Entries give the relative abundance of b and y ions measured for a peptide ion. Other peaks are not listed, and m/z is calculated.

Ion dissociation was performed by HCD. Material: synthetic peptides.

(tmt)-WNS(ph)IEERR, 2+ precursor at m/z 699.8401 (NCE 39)
530.2924 250 <b2+>
460.2627 80 <y3+>
416.2495 220 <b1+>
331.2201 110 <y2+>
175.1190 999 <y1+>

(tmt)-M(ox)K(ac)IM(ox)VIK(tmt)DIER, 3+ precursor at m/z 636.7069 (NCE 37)
1101.6830 30 <y7+>
1002.6145 30 <y6+>
889.5305 50 <y5+>
867.5009 30 <b10++>
802.9796 60 <b9++>
766.4576 30 <y10++>
746.4376 50 <b8++>
681.4048 40 <y9++>
660.3952 90 <b3+>
551.3451 140 <y7++>
547.3112 120 <b2+>
532.2725 90 <y4+>
501.8109 80 <y6++>
445.2689 50 <y5++>
417.2456 999 <y3+>
404.2189 70 <b4++>
377.2056 40 <b1+>
330.7012 30 <b3++>
304.1616 80 <y2+>
274.1592 50 <b2++>
175.1190 929 <y1+>

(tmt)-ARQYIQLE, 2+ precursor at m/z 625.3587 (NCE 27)
1102.6571 20 <b7+>
989.5730 100 <b6+>
949.5101 20 <y7+>
861.5144 90 <b5+>
748.4304 20 <b4+>
585.3670 20 <b3+>
551.8322 999 <b7++>
502.2871 10 <y4+>
495.2901 839 <b6++>
457.3084 30 <b2+>
431.2608 110 <b5++>
389.2031 70 <y3+>
374.7188 30 <b4++>
301.2073 20 <b1+>
261.1445 220 <y2+>
148.0604 80 <y1+>

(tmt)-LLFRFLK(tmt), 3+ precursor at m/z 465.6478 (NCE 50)
636.4282 90 <y3+>
603.4067 140 <b3+>
489.3598 210 <y2+>
456.3383 599 <b2+>
380.2576 60 <b4++>
376.2757 430 <y1+>
343.2543 999 <b1+>

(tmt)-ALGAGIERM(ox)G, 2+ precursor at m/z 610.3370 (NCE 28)
919.4666 390 <y9+>
841.4981 699 <b7+>
806.3825 470 <y8+>
749.3610 130 <y7+>
712.4555 569 <b6+>
678.3239 150 <y6+>
599.3714 350 <b5+>
572.8209 380 <b9++>
542.3500 320 <b4+>
499.3032 969 <b8++>
471.3128 150 <b3+>
414.2914 679 <b2+>
379.1758 529 <y3+>
301.2073 999 <b1+>
223.0747 240 <y2+>

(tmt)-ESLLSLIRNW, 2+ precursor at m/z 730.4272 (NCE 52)
1101.6415 50 <y9+>
872.5291 60 <b6+>
759.4450 569 <b5+>
672.4130 659 <b4+>
559.3289 999 <b3+>
475.2412 60 <y3+>
446.2448 779 <b2+>
359.2128 480 <b1+>
319.1401 40 <y2+>
205.0972 80 <y1+>

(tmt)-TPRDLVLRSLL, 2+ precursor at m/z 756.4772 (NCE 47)
1181.7365 84 <y10+>
1180.7363 60 <b8+>
1024.6353 120 <b7+>
928.5826 193 <y8+>
911.5512 169 <b6+>
813.5557 614 <y7+>
812.4828 84 <b5+>
700.4716 518 <y6+>
699.3987 253 <b4+>
690.9299 72 <b10++>
601.4032 180 <y5+>
591.3719 277 <y10++>
590.8718 84 <b8++>
584.3718 144 <b3+>
512.8213 108 <b7++>
488.3191 180 <y4+>
456.2792 253 <b6++>
428.2707 48 <b2+>
406.7450 205 <b5++>
332.2180 84 <y3+>
331.2179 999 <b1+>
301.2052 84 <y5++>
245.1860 108 <y2+>
132.1019 144 <y1+>

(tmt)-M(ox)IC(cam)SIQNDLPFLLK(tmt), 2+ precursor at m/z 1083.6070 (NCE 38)
1676.9243 20 <y12+>
1516.8937 40 <y11+>
1429.8616 20 <y10+>
1320.6489 40 <b9+>
1316.7776 70 <y9+>
1207.5648 90 <b8+>
1188.7190 80 <y8+>
1092.5380 20 <b7+>
1074.6760 80 <y7+>
978.4950 40 <b6+>
959.6491 350 <y6+>
850.4364 80 <b5+>
846.5651 919 <y5+>
749.5123 70 <y4+>
737.3524 120 <b4+>
650.3203 80 <b3+>
602.4438 330 <y3+>
490.2897 90 <b2+>
489.3598 519 <y2+>
377.2056 280 <b1+>
376.2757 999 <y1+>

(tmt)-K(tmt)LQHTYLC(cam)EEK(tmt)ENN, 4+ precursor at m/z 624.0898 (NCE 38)
1151.5200 50 <y7+>
991.4894 90 <y6+>
965.6296 30 <b4+>
880.9739 60 <b10++>
862.4468 120 <y5+>
828.5707 100 <b3+>
816.4526 70 <b9++>
751.9313 70 <b8++>
749.7519 80 <b12+++>
733.4042 160 <y4+>
706.7377 150 <b11+++>
700.5121 30 <b2+>
671.9160 509 <b7++>
615.3740 939 <b6++>
587.4281 60 <b1+>
544.6375 50 <b9+++>
533.8423 999 <b5++>
483.3185 929 <b4++>
448.2798 100 <b7+++>
414.7890 599 <b3++>
410.5851 280 <b6+++>
356.2306 749 <b5+++>
350.7597 80 <b2++>
322.5481 210 <b4+++>
294.2177 30 <b1++>
247.1037 90 <y2+>
133.0608 250 <y1+>

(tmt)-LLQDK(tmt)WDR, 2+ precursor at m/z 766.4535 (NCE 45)
1189.6527 90 <y7+>
1076.5686 40 <y6+>
1056.6818 30 <b5+>
948.5101 60 <y5+>
833.4831 450 <y4+>
699.4238 529 <b4+>
679.3976 90 <b7++>
584.3969 190 <b3+>
528.8445 20 <b5++>
476.2252 110 <y3+>
456.3383 340 <b2+>
417.2452 80 <y4++>
343.2543 779 <b1+>
290.1459 80 <y2+>
175.1190 999 <y1+>

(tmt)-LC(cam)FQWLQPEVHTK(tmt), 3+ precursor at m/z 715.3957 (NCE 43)
1205.6339 40 <b7+>
1077.5753 120 <b6+>
964.4912 310 <b5+>
939.5461 230 <y6+>
842.4933 50 <y5+>
778.4119 999 <b4+>
713.4507 120 <y4+>
650.3533 300 <b3+>
614.3823 380 <y3+>
503.2849 440 <b2+>
477.3234 689 <y2+>
470.2767 40 <y6++>
376.2757 340 <y1+>
357.2290 20 <y4++>
343.2543 170 <b1+>
307.6948 140 <y3++>

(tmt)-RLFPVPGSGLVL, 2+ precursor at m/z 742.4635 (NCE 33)
1253.7567 110 <b10+>
1140.6727 90 <b9+>
1083.6512 10 <b8+>
996.6192 20 <b7+>
842.5450 240 <b5+>
838.5033 20 <y9+>
676.9162 699 <b11++>
646.4238 70 <b3+>
642.3821 210 <y7+>
627.3820 999 <b10++>
570.8400 450 <b9++>
542.3292 50 <b8++>
499.3554 10 <b2+>
498.8132 20 <b7++>
470.3025 40 <b6++>
386.2713 20 <b1+>
231.1703 100 <y2+>
132.1019 10 <y1+>